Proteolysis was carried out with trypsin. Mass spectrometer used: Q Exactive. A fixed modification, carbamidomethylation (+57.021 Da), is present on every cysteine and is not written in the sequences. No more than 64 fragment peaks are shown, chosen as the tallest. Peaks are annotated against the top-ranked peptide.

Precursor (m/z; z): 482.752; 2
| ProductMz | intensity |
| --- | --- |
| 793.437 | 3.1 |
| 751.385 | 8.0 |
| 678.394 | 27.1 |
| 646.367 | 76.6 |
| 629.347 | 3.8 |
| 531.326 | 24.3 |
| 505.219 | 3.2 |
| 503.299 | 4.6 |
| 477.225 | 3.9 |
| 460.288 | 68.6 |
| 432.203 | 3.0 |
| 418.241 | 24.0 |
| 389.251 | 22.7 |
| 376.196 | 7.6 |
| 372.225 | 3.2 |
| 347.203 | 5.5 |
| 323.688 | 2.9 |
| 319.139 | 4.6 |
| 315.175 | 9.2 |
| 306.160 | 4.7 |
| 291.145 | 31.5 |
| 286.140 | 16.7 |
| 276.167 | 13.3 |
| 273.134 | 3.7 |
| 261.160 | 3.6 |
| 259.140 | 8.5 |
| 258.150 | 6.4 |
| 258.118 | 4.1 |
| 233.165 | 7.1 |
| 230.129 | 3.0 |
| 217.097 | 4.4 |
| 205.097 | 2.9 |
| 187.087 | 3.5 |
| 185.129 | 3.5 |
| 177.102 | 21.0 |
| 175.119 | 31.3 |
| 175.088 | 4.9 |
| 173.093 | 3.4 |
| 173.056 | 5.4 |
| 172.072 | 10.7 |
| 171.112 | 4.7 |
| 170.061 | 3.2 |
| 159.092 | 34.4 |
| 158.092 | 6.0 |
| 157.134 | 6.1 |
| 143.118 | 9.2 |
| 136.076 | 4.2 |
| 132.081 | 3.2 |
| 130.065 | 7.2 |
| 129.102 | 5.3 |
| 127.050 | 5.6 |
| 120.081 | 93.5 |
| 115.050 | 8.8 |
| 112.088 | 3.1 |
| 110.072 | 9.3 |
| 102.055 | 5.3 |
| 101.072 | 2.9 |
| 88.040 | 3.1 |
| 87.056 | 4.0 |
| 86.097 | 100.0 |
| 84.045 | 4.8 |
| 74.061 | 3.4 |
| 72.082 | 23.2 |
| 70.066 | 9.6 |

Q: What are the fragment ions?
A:
mz,ion
86.097,immonium L/I
120.081,immonium F
646.367,y(5)
460.288,y(4)
159.092,immonium W
291.145,a(4)
175.119,y(1)
389.251,y(3)
177.102,internal GF-CO
276.167,y(2)
172.072,b(3)
315.175,y(5)-NH3++
115.050,b(2)
259.140,y(2)-NH3
157.134,internal AL-CO
158.092,y(1)-NH3
319.139,b(4)
87.056,a(2)
477.225,a(5)
629.347,y(5)-NH3
185.129,internal AL
74.061,immonium T
372.225,y(3)-NH3
505.219,b(5)
112.088,immonium R-NH3
793.437,y(6)
205.097,internal GF
323.688,y(5)++

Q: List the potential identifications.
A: GGGFWALTR (0.99)
Probable co-eluting peptide: DGLFLAATR (2+, m/z 482.27): b(2) 173.056, b(3) 286.140, y(3) 347.203, y(4) 418.241, y(5) 531.326, y(6) 678.394